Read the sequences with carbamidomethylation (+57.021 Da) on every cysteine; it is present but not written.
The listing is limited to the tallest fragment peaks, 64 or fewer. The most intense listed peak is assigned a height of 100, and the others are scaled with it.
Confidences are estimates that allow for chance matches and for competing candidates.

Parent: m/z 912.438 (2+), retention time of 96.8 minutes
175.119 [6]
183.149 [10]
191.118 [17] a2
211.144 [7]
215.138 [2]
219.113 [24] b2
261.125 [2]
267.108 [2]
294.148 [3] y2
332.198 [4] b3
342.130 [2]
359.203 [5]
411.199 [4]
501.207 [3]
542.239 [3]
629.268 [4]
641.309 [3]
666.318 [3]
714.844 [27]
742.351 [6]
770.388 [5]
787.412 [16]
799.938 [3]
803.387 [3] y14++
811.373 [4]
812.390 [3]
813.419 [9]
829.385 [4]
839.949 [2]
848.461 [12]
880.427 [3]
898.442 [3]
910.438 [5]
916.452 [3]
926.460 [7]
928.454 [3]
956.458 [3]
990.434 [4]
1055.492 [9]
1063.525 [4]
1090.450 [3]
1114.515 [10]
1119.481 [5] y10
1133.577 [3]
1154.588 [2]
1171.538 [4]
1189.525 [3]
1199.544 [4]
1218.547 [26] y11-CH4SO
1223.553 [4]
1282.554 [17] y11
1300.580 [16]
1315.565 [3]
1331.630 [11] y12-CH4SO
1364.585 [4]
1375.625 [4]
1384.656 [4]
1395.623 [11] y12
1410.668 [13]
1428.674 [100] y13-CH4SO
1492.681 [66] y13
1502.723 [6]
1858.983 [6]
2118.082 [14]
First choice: AFIPLYENMLSGTAM(ox)K with a sodium ion in place of a proton (+21.982 Da); the site is not settled [0.35] / AFIPLYENM(ox)LSGTAMK plus a sodium ion in place of a proton (+21.982 Da), site not determined [0.05]
Localization is not certain.

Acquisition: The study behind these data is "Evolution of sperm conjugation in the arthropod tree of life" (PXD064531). Sample conditions: organism: Cuerna striata; material: spermatostyles (pooled from several males); extract: SDS-PAGE gel slice, in-gel tryptic digest; fraction: gel slice 2. Proteolysis: trypsin. Recorded on Orbitrap Fusion Lumos.